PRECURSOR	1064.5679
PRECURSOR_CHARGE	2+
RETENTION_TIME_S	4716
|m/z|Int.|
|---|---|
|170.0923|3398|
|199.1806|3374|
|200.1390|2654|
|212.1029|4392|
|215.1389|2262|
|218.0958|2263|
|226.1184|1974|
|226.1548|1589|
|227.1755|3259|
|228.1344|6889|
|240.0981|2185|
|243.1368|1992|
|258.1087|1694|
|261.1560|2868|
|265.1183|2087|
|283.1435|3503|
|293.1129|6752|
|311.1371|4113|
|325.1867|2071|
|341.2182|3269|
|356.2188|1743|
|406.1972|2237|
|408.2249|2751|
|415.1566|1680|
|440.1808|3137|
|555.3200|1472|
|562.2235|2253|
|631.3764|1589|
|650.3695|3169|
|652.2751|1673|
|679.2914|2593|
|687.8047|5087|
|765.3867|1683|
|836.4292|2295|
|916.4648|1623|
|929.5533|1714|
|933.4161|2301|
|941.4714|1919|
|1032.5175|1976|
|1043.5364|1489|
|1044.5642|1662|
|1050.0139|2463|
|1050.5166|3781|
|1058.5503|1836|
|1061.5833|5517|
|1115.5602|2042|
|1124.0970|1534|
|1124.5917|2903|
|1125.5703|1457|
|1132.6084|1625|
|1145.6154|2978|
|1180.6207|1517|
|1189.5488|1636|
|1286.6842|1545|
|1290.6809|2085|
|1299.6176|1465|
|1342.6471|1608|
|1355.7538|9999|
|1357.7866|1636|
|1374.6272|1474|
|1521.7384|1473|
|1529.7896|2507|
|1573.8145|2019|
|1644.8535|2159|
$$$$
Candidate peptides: {"LLEQAW(+31.99)PLSEAQVQASVVK": 0.40}
Interpreted peaks:
199.1806,a2
227.1755,b2
356.2188,b3
555.3200,b5
631.3764,y6
929.5533,y9
1145.6154,y11
1355.7538,y13
1573.8145,y14
1644.8535,y15

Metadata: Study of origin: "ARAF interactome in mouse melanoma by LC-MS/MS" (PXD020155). Species of origin: Mus musculus. The study asks which proteins bind ARAF in NRAS-mutated mouse melanoma cells. Endogenous ARAF was immunoprecipitated from ARAF-only cells (BRAF and CRAF double knockout, 5 replicates) and from control cells with shRNA knockdown of ARAF (4 replicates). The immune complexes were compared by label-free quantitative LC-MS/MS. Sample conditions: strain: NRAS-mutated mouse melanoma cells; material: cultured melanoma cells; medium: HAM F-12 with 10% fetal bovine serum; extract: anti-ARAF immunoprecipitation, on-bead tryptic digest. The proteins had been digested by trypsin. Note that the data were acquired on Q Exactive HF-X with HCD fragmentation.